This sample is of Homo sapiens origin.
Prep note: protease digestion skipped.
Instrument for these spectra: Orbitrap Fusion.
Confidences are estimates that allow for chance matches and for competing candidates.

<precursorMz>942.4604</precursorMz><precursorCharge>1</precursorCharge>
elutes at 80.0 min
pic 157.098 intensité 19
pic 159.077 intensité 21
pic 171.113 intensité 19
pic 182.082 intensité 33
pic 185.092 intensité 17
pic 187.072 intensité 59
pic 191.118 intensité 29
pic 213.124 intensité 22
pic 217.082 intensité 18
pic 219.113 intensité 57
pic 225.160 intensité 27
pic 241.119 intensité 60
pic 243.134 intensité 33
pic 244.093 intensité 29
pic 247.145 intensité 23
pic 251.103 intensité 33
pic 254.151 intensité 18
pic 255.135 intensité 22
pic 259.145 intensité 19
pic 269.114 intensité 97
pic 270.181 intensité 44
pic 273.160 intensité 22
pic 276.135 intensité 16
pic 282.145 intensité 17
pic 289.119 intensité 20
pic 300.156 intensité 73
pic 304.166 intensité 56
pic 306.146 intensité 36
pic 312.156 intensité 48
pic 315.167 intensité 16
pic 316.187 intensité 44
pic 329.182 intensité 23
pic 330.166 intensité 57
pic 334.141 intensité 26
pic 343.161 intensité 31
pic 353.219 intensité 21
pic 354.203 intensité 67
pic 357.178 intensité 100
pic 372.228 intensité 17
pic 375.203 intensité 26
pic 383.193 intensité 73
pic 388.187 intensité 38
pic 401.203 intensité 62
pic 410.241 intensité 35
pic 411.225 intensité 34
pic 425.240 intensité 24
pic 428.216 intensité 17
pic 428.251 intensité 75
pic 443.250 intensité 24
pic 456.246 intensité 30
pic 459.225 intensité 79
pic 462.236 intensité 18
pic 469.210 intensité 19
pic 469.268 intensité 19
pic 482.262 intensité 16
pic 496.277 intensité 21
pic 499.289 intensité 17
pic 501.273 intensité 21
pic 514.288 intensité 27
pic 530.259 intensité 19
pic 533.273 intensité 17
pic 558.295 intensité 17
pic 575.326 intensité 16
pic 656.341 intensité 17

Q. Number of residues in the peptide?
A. The peptide is 9 residues long.

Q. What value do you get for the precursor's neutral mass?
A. 941.453 Da, from (m/z − 1.00728) × 1.

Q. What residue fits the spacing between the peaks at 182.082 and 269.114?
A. Observed 87.032, residue mass 87.032, matched to serine (S).

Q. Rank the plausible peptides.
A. GELGVFASY
Chance of being right: 0.99
Alternative assignments: none

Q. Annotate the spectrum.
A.
y1+: 182.08
y2+: 269.11
b2+: 187.07
b3+: 300.16
b4+: 357.18
b5+: 456.25
y2-H2O+: 251.10
y4-H2O+: 469.21
b7-H2O+: 656.34
a2+: 159.08
a4+: 329.18
a5+: 428.25
internal LGV: 270.18
internal GVF: 304.17
internal FAS: 306.15
internal GVFA: 375.20

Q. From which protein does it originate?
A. NIPA-like protein 3 (NIPAL3, Q6P499), residues 86 to 94.

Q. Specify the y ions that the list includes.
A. y1 and y2.

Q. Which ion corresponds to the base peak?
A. m/z 357.178 corresponds to b4+, i.e. the first 4 residues (GELG), charge 1+.